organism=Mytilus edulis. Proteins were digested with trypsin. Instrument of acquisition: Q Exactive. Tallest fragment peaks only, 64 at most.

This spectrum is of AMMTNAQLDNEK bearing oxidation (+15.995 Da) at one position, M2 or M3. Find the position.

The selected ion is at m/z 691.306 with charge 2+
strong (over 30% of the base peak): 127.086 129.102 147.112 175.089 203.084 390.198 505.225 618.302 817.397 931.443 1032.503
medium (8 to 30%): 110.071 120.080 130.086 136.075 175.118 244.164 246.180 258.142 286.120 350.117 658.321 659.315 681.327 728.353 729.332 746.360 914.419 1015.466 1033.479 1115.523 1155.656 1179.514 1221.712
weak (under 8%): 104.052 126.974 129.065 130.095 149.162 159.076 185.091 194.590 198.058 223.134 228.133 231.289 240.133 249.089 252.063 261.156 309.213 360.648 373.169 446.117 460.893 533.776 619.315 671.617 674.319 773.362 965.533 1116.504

b2 at 203.084 and y10 at 1179.514: consistent with M3, not with M2. Site = M3; peptide = AMM[Oxidation]TNAQLDNEK.

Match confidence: confident
Interpreted peaks: 104.052 imm M | 129.102 y1-H2O | 130.086 y1-NH3 | 147.112 y1 | 175.089 a2 | 203.084 b2 | 249.089 int(M[Oxidation]T) | 258.142 y2-H2O | 286.120 b3-CH4SO | 350.117 b3 | 373.169 y3-NH3 | 390.198 y3 | 505.225 y4 | 618.302 y5 | 728.353 y6-H2O | 729.332 y6-NH3 | 746.360 y6 | 817.397 y7 | 914.419 y8-NH3 | 931.443 y8 | 1015.466 y9-NH3 | 1032.503 y9 | 1115.523 y10-CH4SO | 1179.514 y10